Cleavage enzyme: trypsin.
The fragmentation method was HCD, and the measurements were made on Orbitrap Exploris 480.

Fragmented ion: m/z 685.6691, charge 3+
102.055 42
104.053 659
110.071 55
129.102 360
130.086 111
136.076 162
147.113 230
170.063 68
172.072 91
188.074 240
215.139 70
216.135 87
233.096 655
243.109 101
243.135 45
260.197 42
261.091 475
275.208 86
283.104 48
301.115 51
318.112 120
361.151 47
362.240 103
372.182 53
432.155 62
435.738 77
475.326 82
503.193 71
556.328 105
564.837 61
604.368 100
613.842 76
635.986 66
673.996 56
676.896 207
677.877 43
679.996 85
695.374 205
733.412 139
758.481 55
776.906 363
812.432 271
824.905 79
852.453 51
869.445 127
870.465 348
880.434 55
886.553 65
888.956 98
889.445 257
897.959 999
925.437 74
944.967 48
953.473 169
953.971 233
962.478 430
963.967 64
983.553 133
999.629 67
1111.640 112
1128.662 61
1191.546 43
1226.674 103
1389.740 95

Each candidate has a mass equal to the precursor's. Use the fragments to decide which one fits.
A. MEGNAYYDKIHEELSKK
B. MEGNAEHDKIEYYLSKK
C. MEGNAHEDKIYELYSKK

(A)

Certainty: 0.99
Identified fragments: 102.055 [imm. E]; 104.053 [imm. M]; 110.071 [imm. H]; 129.102 [y1-H2O]; 130.086 [y1-NH3]; 136.076 [imm. Y]; 147.113 [y1]; 172.072 [int(GN)]; 215.139 [int(EL-CO)]; 216.135 [int(SK)]; 233.096 [a2]; 243.109 [int(GNA)]; 243.135 [int(EL)]; 261.091 [b2]; 275.208 [y2]; 283.104 [int(EGN-H2O)]; 301.115 [int(EGN)]; 318.112 [b3]; 362.240 [y3]; 432.155 [b4]; 435.738 [y7++]; 475.326 [y4]; 503.193 [b5]; 556.328 [y9++]; 604.368 [y5]; 613.842 [y10++]; 679.996 [prec-NH3+++]; 695.374 [y11++]; 733.412 [y6]; 776.906 [y12++]; 852.453 [y7-H2O]; 869.445 [y14++]; 870.465 [y7]; 888.956 [y15-H2O++]; 889.445 [y15-NH3++]; 897.959 [y15++]; 953.473 [y16-H2O++]; 953.971 [y16-NH3++]; 962.478 [y16++]; 983.553 [y8]; 1111.640 [y9]; 1226.674 [y10]; 1389.740 [y11]